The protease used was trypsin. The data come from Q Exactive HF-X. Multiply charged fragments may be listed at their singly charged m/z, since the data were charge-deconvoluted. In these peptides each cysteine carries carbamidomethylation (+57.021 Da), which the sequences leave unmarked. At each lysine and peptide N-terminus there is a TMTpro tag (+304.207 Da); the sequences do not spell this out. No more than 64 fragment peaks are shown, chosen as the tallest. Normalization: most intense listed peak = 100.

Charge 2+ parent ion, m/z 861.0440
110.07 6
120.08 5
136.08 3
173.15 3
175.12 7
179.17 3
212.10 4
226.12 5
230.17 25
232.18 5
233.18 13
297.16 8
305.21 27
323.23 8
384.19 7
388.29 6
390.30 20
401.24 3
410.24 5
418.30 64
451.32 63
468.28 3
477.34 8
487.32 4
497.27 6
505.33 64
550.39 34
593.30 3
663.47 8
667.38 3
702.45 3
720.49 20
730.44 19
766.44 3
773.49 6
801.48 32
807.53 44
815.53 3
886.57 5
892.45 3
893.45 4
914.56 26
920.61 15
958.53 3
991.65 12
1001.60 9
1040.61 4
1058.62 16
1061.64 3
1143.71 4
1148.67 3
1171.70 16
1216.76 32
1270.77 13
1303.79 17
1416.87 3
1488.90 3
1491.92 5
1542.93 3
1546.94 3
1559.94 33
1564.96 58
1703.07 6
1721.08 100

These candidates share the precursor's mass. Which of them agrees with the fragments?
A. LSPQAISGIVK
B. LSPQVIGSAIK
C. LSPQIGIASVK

The answer is A, LSPQAISGIVK. Matches (b and y ions) = 18 for A, 8 for B and 10 for C.

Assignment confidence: 99%
Labelled peaks: 451.32 y_1, 550.39 y_2, 663.47 y_3, 720.49 y_4, 807.53 y_5, 920.61 y_6, 991.65 y_7, 1216.76 y_9, 1303.79 y_10, 418.30 b_1, 505.33 b_2, 730.44 b_4, 801.48 b_5, 914.56 b_6, 1001.60 b_7, 1058.62 b_8, 1171.70 b_9, 1270.77 b_10, 487.32 b_2-H2O, 1040.61 b_8-H2O, 390.30 a_1, 477.34 a_2, 702.45 a_4, 773.49 a_5, 886.57 a_6, 1143.71 a_9, 1721.08 prec, 226.12 internal PQ, 297.16 internal PQA, 384.19 internal SPQA, 410.24 internal PQAI, 497.27 internal PQAIS, 305.21 intact tag